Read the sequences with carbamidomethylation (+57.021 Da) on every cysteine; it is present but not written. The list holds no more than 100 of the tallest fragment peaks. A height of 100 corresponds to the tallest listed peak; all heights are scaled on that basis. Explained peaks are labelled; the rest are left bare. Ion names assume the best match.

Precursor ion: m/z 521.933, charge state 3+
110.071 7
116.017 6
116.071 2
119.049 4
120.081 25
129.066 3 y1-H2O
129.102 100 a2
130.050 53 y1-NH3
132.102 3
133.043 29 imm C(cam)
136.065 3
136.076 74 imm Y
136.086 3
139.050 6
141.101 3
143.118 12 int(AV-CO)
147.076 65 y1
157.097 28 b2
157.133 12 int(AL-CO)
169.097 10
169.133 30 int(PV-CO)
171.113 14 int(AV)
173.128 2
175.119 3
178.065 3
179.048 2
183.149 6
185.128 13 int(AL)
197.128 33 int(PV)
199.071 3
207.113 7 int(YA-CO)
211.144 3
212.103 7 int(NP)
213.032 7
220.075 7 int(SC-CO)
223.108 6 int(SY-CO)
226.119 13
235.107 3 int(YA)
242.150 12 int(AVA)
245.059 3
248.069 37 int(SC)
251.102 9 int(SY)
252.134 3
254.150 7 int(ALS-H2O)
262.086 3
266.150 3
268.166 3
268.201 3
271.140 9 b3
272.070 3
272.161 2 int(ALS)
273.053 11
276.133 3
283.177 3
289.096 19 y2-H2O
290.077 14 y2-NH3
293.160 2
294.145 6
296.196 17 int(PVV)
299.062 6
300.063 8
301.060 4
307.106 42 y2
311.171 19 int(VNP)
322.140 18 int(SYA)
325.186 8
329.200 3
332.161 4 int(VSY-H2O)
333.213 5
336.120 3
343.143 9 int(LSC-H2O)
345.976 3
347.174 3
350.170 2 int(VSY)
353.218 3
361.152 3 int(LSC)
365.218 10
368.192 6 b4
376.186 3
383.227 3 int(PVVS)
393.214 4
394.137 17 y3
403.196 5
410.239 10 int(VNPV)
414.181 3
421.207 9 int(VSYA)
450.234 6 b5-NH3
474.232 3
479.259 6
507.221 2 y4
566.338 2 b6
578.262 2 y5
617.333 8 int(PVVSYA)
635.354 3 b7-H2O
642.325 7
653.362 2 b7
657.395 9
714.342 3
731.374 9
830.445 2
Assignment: GVNPVVSYAVALSCQ
Estimated confidence: 0.99
Modifications: only the fixed ones; Molecular formula: C68H110N18O22S; Intensity explained: 75%; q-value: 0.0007; Neutral mass: 1562.777 Da; Specificity: one end was not made by the enzyme; Residues whose order the peaks leave open: G1-V2, Y8-V10

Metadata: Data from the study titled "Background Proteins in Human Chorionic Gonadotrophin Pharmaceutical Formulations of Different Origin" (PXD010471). The sample originates from Homo sapiens. Proteolysis was carried out with trypsin. Run on Q Exactive, fragmented with HCD.